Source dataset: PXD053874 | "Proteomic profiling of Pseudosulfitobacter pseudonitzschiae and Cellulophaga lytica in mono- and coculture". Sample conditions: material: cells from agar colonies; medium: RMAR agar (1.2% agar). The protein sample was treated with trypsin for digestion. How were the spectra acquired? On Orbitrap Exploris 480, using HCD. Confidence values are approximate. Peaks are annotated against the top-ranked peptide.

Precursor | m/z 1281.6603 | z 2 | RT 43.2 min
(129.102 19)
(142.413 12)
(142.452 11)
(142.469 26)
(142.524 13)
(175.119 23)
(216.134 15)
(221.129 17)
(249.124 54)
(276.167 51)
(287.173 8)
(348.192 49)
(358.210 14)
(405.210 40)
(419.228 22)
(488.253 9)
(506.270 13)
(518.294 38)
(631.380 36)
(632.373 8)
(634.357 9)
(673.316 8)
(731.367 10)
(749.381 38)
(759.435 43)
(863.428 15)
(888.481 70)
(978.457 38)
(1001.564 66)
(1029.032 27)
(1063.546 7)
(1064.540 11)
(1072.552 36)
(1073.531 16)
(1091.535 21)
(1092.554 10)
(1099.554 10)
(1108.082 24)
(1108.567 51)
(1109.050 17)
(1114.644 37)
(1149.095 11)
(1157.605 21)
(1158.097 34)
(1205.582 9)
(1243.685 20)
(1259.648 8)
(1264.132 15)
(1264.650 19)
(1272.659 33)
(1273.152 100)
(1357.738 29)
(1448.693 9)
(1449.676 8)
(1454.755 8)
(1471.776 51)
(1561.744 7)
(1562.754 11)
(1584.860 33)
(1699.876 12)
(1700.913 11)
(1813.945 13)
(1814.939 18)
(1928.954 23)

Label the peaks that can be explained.
y(1) 175.12
y(2) 276.17
y(3) 405.21
y(4) 518.29
y(5) 631.38
y(6) 759.44
y(7) 888.48
y(8) 1001.56
y(9) 1114.64
y(10) 1243.69
y(11) 1357.74
y(12) 1471.78
y(13) 1584.86
y(14) 1699.88
y(15) 1813.95
y(16) 1928.95
y(17) 2+ 1029.03
y(18) 2+ 1072.55
y(19) 2+ 1108.08
y(20) 2+ 1157.61
b(2) 249.12
b(3) 348.19
b(4) 419.23
b(5) 506.27
b(6) 634.36
b(7) 749.38
b(8) 863.43
b(9) 978.46
b(10) 1091.54
b(11) 1205.58
b(14) 1561.74
y(12)-NH3 1454.76
y(18)-H2O 2+ 1063.55
y(19)-NH3 2+ 1099.55
y(20)-NH3 2+ 1149.10
b(5)-H2O 488.25
b(7)-H2O 731.37
b(10)-H2O 1073.53
a(2) 221.13
p-H2O 2+ 1272.66
p-NH3 2+ 1273.15
internal SK 216.13
internal ASK 287.17
y(20) 2+ iso1 1158.10
b(14) iso1 1562.75
y(15) iso1 1814.94

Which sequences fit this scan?
TFVASKDNDINNEIIEQLLETR - almost certain

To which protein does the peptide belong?
Glyceraldehyde-3-phosphate dehydrogenase (NADP(+)) (Celly_2751, F0RAZ1, Cellulophaga lytica), residues 496 to 517.

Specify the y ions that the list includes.
y1, y2, y3, y4, y5, y6, y7, y8, y9, y10, y11, y12, y13, y14, y15, y16, y17, y18, y19 and y20.